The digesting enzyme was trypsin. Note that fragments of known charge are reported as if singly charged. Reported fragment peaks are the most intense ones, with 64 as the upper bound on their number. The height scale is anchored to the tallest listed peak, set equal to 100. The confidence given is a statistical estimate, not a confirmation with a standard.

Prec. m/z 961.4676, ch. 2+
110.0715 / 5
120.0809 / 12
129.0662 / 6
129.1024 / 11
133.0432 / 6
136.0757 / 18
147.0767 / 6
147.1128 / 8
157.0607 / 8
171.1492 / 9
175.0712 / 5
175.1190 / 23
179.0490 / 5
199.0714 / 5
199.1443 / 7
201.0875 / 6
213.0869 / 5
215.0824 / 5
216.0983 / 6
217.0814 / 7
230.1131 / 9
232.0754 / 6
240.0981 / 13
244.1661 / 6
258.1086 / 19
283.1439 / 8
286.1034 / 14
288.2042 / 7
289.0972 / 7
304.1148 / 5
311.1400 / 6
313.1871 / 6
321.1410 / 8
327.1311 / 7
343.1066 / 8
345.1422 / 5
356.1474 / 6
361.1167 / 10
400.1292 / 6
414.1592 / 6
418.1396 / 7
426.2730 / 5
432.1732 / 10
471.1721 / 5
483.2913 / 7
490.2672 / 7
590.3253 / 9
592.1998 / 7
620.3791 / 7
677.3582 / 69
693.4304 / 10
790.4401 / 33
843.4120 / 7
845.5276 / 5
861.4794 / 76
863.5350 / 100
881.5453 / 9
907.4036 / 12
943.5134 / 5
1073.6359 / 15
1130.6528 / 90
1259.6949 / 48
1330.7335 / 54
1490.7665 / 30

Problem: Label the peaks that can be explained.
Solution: 175.1190 -> y1; 288.2042 -> y2; 590.3253 -> y5; 677.3582 -> y6; 790.4401 -> y7; 861.4794 -> y8; 1073.6359 -> y10; 1130.6528 -> y11; 1259.6949 -> y12; 1330.7335 -> y13; 1490.7665 -> y14; 175.0712 -> b2; 304.1148 -> b3; 432.1732 -> b4; 592.1998 -> b5; 943.5134 -> y9-NH3; 157.0607 -> b2-H2O; 286.1034 -> b3-H2O; 414.1592 -> b4-H2O; 147.0767 -> a2; 199.0714 -> int SE-H2O; 201.0875 -> int AE; 216.0983 -> int NT; 217.0814 -> int SE; 230.1131 -> int EQ-CO; 232.0754 -> int C[Carbamidomethyl]A; 240.0981 -> int EQ-H2O; 258.1086 -> int EQ; 289.0972 -> int QC[Carbamidomethyl]; 327.1311 -> int SEQ-H2O; 343.1066 -> int C[Carbamidomethyl]AE-H2O; 345.1422 -> int SEQ; 361.1167 -> int C[Carbamidomethyl]AE; 400.1292 -> int EQC[Carbamidomethyl]-H2O; 418.1396 -> int EQC[Carbamidomethyl]; 133.0432 -> immonium C(cam)

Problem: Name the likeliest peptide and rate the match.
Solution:
1. SSEQC[Carbamidomethyl]AEGIVAISSNTLR (very strong, 99%)

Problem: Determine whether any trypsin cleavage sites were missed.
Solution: No missed sites.

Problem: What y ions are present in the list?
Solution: y1, y2, y5, y6, y7, y8, y10, y11, y12, y13 and y14.

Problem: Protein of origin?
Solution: Splicing factor 3B subunit 3 (LOC118272436, A0A2H1W0W3, Spodoptera frugiperda), residues 738 to 755; the same sequence is also encoded elsewhere (other genes: 1).

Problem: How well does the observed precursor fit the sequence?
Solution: A theoretical m/z of 961.4678 puts the error at -0.2 ppm.